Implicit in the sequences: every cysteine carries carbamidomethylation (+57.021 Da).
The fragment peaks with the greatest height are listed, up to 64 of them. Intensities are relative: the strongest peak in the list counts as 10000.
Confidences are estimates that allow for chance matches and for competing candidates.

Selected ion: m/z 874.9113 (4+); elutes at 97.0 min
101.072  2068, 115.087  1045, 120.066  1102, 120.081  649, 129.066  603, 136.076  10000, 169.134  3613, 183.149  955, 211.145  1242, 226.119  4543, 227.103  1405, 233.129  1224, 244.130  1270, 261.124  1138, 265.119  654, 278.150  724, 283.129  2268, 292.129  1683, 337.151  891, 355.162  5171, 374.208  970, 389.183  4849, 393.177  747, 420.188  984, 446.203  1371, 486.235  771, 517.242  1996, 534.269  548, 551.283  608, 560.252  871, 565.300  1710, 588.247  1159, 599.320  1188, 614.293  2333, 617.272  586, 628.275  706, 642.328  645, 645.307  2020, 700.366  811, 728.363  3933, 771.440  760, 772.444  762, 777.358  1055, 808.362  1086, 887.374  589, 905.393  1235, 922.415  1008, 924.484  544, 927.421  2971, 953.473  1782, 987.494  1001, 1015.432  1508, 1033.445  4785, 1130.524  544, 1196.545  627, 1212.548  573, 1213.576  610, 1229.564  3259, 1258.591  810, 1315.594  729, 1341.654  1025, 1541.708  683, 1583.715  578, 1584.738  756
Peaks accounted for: {"y1 +T": 120.066, "y2 +Y": 283.129, "y7": 927.421, "y10 +PYQ": 1315.594, "b5": 588.247, "b8 +GPY": 905.393, "b9 +Q": 1033.445, "b11 +PV": 1229.564, "b14 +PEQ": 1583.715, "y2-H2O": 265.119, "y3-H2O": 393.177, "b8-H2O": 887.374, "b9-H2O": 1015.432, "b11-NH3": 1212.548, "a5": 560.252, "int(PEQ-H2O)": 337.151, "int(PEQ)": 355.162, "int(PLY)": 374.208, "int(PYQ)": 389.183, "int(QYQ)": 420.188, "int(GPYQ)": 446.203, "int(PYQP)": 486.235, "int(QPYQ)": 517.242, "int(PVPEQ)": 551.283, "int(PEQPL)": 565.300, "int(PLYPQ)": 599.320, "int(PQPYQ)": 614.293, "int(PEQPLY)": 728.363, "int(PYQPQY)": 777.358, "int(PQYQQY)": 808.362, "immonium Q": 101.072, "immonium F": 120.081, "immonium Y": 136.076}
Best candidate: FGYGYGPYQPVPEQPLYPQPYQPQYQQYT, highly likely
Mods: none | Bond coverage: 9 of 28 | From protein: Statherin (STATH, P02808) | Location: 33-61 | Protein's organism: Homo sapiens | Order not fixed by the main ion series: F1-Y5, G6-Y8, P10-V11, P12-Q14, P15-Q19, P20-Q22, P23-Q27

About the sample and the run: Biological source: Homo sapiens. Sample conditions: material: saliva; clinical group: healthy; fraction: 2. The data were collected using HCD fragmentation.